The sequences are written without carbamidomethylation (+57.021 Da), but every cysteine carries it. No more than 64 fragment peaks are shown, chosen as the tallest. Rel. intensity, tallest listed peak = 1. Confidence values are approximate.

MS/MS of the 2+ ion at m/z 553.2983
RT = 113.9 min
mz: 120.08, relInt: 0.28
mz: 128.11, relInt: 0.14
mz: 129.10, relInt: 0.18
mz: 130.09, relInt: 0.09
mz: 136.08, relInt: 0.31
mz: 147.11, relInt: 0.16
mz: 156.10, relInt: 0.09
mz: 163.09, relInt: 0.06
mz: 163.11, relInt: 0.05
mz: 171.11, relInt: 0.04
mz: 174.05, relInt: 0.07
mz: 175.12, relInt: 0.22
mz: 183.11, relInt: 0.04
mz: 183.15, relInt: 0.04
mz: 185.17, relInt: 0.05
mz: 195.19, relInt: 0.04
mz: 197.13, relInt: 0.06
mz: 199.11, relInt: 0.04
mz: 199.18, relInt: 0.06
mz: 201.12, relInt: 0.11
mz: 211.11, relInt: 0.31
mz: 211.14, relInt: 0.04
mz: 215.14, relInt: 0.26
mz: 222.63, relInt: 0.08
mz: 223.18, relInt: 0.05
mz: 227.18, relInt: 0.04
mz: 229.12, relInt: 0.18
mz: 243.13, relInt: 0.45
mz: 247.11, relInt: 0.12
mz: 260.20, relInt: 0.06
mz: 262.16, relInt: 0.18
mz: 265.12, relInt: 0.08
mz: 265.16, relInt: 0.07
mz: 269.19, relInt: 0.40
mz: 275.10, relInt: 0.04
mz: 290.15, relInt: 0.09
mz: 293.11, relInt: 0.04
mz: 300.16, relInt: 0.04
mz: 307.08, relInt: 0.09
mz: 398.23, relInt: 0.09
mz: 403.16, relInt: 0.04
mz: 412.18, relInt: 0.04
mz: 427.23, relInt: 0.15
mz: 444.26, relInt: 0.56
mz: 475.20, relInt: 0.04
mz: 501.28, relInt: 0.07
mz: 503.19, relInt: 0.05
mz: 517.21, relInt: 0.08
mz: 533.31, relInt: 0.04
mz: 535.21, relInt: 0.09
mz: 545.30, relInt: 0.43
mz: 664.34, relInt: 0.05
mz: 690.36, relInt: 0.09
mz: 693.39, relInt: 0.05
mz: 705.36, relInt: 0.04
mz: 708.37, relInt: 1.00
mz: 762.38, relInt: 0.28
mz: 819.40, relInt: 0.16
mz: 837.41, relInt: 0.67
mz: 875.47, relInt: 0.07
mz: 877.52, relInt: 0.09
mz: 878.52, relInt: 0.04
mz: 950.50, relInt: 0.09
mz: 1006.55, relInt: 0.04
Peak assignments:
y1 +R: 175.12
y4 +PTA: 444.26
y4²⁺: 222.63
y5 +T: 545.30
y6 +Y: 708.37
y7 +E: 837.41
y8 +L: 950.50
b1 +(+42.01)-L: 156.10
b2 +L: 269.19
b3 +E: 398.23
y4-NH3: 427.23
y6-H2O: 690.36
y7-H2O: 819.40
a1: 128.11
int TP-CO: 171.11
int TP: 199.11
int LE-CO: 215.14
int LE: 243.13
int YT-H2O: 247.11
int YT: 265.12
int EY-H2O: 275.10
int EY: 293.11
int TPT: 300.16
imm(Y): 136.08
ID: (+42.01)-LLEYTPTAR, 0.85
Modified residues: acetylation on the N-terminus
Monoisotopic mass: 1104.5815 Da
Error: +0.5 ppm
Cleavages seen: 6 of 8
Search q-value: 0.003
From protein: Glycogen synthase kinase-3 beta (GSK3B, P49841)
Residues: 320-328
Taxon: Homo sapiens
Order not shown by the fragments: P6-A8

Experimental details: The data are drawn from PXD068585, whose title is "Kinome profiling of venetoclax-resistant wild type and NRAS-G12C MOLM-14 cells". The biological material was derived from Homo sapiens. Cell lysates (1 mg protein) enriched on multiplexed kinase inhibitor beads, eluted, reduced/alkylated, trypsin digested, C18 desalted; 120-min C18 nanoLC gradient, Orbitrap DDA (HCD, 20 dependent scans). The peptides result from digestion with trypsin. Instrument: Q Exactive HF; fragmentation: HCD.